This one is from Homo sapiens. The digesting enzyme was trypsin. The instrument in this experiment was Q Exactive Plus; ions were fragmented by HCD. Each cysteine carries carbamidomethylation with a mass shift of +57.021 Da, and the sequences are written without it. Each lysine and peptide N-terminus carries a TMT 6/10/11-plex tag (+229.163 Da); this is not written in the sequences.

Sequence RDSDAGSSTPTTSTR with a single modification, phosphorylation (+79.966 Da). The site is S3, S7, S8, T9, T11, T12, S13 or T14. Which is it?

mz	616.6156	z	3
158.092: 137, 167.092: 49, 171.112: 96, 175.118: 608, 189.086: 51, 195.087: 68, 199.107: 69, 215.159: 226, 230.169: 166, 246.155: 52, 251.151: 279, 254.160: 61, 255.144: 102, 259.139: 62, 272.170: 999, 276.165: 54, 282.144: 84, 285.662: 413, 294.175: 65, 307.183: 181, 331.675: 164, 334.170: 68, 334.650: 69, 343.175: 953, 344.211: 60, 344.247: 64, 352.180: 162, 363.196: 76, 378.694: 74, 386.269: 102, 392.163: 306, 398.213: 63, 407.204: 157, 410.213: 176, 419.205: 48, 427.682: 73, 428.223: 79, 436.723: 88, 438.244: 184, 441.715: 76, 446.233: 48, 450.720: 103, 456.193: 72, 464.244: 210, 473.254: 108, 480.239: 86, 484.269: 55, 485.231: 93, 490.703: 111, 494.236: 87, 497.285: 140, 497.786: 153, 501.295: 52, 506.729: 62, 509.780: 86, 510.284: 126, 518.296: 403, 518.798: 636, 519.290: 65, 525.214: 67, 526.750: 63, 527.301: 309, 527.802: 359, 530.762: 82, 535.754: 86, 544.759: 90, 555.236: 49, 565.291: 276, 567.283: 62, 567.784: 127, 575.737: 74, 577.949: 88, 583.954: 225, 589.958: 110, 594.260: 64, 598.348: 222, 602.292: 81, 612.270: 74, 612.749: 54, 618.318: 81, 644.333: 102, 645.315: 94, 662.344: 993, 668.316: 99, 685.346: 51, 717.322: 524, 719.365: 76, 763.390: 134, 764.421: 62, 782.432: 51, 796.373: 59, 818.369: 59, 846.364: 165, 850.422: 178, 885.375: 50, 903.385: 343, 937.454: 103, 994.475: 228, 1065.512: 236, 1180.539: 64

site: S3 | peptide: RDS[+79.9663]DAGSSTPTTSTR. Fits S3, not S7: b4(2+) at 392.163, y10 at 994.475 and y11 at 1065.512. Supporting ion data: b4(2+) at 392.163, y10 at 994.475 and y11 at 1065.512. Fit: S3, not S8. Checked against b4(2+) at 392.163, y10 at 994.475 and y11 at 1065.512: S3 fits, no fit for T9.

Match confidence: 99%
Fragment ions:
175.118	y1
276.165	y2
363.196	y3
464.244	y4
565.291	y5
662.344	y6
331.675	y6(2+)
763.390	y7
850.422	y8
937.454	y9
994.475	y10
1065.512	y11
1180.539	y12
386.269	b1
501.295	b2
251.151	b2(2+)
334.650	b3(2+)
392.163	b4(2+)
427.682	b5(2+)
456.193	b6(2+)
158.092	y1-NH3
259.139	y2-NH3
446.233	y4-H2O
644.333	y6-H2O
645.315	y6-NH3
484.269	b2-NH3
285.662	b3-H3PO4(2+)
685.346	b4-H3PO4
343.175	b4-H3PO4(2+)
378.694	b5-H3PO4(2+)
407.204	b6-H3PO4(2+)
450.720	b7-H3PO4(2+)
490.703	b7-H2O(2+)
494.236	b8-H3PO4(2+)
544.759	b9-H3PO4(2+)
583.954	prec-H3PO4(3+)
171.112	internal-TP-CO
189.086	internal-ST
199.107	internal-TP
230.169	cleaved tag